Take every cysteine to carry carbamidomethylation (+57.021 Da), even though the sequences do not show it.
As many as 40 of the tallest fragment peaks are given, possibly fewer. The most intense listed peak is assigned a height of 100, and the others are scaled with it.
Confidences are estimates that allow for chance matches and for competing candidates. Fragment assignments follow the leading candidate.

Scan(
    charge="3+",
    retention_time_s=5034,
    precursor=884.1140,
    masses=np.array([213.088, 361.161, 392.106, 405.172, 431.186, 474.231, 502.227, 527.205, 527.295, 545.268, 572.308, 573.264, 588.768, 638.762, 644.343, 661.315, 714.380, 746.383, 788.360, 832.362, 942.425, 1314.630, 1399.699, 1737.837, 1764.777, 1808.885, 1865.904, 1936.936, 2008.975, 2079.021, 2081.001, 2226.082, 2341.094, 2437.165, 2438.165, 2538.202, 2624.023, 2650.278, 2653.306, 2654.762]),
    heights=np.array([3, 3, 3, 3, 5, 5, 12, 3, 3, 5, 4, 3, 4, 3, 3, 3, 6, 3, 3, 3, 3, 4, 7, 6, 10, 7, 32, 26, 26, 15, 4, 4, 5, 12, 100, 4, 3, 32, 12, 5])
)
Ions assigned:
* 942.425 = y8+
* 588.768 = y10++ +HP
* 1737.837 = y15+
* 1808.885 = y16+ +A
* 1865.904 = y17+ +G
* 1936.936 = y18+ +A
* 2079.021 = y20+ +AA
* 2226.082 = y21+ +F
* 2341.094 = y22+ +D
* 2438.165 = y23+ +P
* 572.308 = b5+
* 714.380 = b7+ +AA
* 405.172 = int. DFAA
* 502.227 = int. PDFAA
* 573.264 = int. PDFAAA
Match: IVPDFAAAGASIITFHPEASEHVDR
Reliability: fairly confident
Modifications: none; Precursor mass error: +0.5 ppm; Matched intensity: 58%; Cleavages seen: 10 of 24; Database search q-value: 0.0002; Organism: Escherichia coli; Precursor neutral mass: 2649.320 Da

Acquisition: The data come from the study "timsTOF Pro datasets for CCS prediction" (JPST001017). Sample species: Escherichia coli. Sample conditions: run type: fraction series; extract: tryptic digest, SCX StageTip fractionation; fraction: SCX fraction 2. Cleaved with trypsin. The mass spectrometer used for acquisition was timsTOF Pro.